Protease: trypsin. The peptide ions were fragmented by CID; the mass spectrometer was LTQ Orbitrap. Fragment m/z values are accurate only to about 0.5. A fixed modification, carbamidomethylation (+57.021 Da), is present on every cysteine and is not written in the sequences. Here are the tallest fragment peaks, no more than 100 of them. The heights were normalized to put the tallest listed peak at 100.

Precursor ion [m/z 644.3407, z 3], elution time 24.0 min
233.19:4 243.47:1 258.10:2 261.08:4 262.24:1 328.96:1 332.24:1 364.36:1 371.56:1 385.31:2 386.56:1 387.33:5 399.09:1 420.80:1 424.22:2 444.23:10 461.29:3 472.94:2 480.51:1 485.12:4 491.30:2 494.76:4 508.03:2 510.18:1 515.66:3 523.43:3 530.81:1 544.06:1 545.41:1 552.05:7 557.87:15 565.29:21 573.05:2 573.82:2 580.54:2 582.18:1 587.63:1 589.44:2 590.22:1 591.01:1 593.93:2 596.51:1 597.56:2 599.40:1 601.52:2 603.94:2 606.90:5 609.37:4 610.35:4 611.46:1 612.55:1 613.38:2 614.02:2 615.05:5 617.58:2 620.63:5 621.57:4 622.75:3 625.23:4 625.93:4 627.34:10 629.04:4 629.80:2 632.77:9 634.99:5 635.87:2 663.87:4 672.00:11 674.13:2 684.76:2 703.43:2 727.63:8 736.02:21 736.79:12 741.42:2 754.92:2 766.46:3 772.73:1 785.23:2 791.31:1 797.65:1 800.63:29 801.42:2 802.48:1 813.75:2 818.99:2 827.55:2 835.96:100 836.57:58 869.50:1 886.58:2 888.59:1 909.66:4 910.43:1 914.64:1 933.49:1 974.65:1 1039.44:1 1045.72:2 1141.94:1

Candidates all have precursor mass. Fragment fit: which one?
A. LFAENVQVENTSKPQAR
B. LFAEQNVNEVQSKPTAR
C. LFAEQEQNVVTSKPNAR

Candidate B.

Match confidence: very strong, 99%
Assignments: 444.23 y(4) | 565.29 y(10)^2 | 615.05 y(11)^2 | 672.00 y(12)^2 | 736.02 y(13)^2 | 800.63 y(14)^2 | 835.96 y(15)^2 | 557.87 y(15)^3 | 909.66 y(16)^2 | 261.08 b(2) | 461.29 b(4) | 523.43 b(9)^2 | 233.19 a(2)